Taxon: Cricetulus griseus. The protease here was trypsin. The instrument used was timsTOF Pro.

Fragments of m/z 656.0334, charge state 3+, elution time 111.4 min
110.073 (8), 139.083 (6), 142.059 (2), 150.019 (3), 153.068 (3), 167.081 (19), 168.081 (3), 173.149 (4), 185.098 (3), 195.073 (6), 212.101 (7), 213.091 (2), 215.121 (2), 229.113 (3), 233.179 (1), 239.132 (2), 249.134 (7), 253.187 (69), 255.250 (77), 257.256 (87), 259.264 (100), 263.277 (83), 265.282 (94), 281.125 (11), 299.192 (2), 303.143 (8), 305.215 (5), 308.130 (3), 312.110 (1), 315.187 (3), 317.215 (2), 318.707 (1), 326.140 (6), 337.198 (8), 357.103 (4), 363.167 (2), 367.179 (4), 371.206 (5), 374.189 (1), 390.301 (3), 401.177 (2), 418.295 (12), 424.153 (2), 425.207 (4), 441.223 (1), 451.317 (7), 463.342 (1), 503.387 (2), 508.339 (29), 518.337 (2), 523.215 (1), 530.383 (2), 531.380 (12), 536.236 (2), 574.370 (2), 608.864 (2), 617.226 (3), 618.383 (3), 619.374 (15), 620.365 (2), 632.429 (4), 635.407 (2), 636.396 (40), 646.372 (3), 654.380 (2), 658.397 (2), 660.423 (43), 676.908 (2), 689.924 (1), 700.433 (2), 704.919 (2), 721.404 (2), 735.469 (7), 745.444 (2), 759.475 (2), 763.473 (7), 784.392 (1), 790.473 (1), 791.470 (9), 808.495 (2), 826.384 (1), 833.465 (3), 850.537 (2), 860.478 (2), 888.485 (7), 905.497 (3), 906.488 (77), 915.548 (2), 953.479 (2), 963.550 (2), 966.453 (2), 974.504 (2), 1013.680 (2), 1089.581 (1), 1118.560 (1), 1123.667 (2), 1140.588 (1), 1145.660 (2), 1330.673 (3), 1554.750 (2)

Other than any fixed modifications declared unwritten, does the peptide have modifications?
Yep: a TMTpro tag on the N-terminus and a TMTpro tag on K12.

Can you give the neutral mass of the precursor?
1965.078 Da, obtained as 3 × (m/z − 1.00728).

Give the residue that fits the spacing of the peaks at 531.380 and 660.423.
It works out to 129.043, which fits glutamate (E) (residue mass 129.043).

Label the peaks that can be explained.
| m/z | ion |
|---|---|
| 451.317 | y1 |
| 508.339 | y2 |
| 636.396 | y3 |
| 735.469 | y4 |
| 963.550 | y6 |
| 418.295 | b1 |
| 531.380 | b2 |
| 660.423 | b3 |
| 791.470 | b4 |
| 906.488 | b5 |
| 618.383 | y3-18 |
| 619.374 | y3-17 |
| 888.485 | b5-18 |
| 390.301 | a1 |
| 503.387 | a2 |
| 632.429 | a3 |
| 305.215 | tag ion |

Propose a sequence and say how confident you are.
#1 (tmtpro)-ILEMDPNNVQGK(tmtpro), probability 0.99

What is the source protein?
Protein O-mannosyl-transferase TMTC3 (Tmtc3, A0A9J7F5M0), residues 772 to 783; number of other genes with the same peptide: 2.